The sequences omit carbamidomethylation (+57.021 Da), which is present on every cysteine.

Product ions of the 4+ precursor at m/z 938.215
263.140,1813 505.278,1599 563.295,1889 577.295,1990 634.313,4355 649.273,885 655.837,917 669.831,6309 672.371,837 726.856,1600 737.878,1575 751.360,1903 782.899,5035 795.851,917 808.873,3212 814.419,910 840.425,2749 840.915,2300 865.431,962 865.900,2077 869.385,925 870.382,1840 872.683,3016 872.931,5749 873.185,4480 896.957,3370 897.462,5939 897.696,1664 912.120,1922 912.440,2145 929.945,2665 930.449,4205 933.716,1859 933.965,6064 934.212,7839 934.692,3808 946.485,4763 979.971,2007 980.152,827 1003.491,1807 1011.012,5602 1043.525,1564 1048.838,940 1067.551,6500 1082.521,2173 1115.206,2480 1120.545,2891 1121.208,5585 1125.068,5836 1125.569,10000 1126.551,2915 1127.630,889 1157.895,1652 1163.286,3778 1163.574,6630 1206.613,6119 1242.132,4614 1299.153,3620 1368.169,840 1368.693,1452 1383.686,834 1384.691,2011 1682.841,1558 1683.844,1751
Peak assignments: b2 = 263.140 | b4 = 505.278 | b10(2+) = 577.295 | b11(2+) = 634.313 | y5 = 649.273 | b12(2+) = 669.831 | b13(2+) = 751.360 | y12(2+) = 782.899 | b14(2+) = 808.873 | b7 = 814.419 | y13(2+) = 840.425 | b15(2+) = 865.431 | y29(4+) = 872.683 | y29(4+) M+1 = 872.931 | y29(4+) M+2 = 873.185 | y14(2+) = 896.957 | b8-H2O = 897.462 | y22(3+) = 912.120 | b16(2+) = 929.945 | b16(2+) M+1 = 930.449 | prec-H2O(4+) = 933.716 | prec-NH3(4+) = 933.965 | prec-NH3(4+) M+1 = 934.212 | y15(2+) = 946.485 | y16(2+) = 1011.012 | y26(3+) = 1048.838 | y17(2+) = 1067.551 | y27(3+) = 1082.521 | y28(3+) = 1120.545 | y18(2+) = 1125.068 | y18(2+) M+1 = 1125.569 | y19(2+) = 1206.613 | y20(2+) = 1242.132 | y21(2+) = 1299.153
Candidates:
* YVKNTHATTHNAYDLEVIDIFKIEREGECQR (confident)
Mods: only the fixed ones
Elemental formula: C163H253N47O53S
Theoretical neutral mass: 3748.8268 Da
Explained intensity: 68%
Cleavages seen: 17 of 30
Source protein: Poly [ADP-ribose] polymerase 1 (PARP1, P09874)
Taxon: Homo sapiens
Precursor neutral mass: 3748.831 Da
Order taken from the database: Y1-V2, H6-A7, I20-E26, G27-R31

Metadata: Organism: Homo sapiens. Digestion of the proteins employed trypsin. Precursor fragmentation: HCD.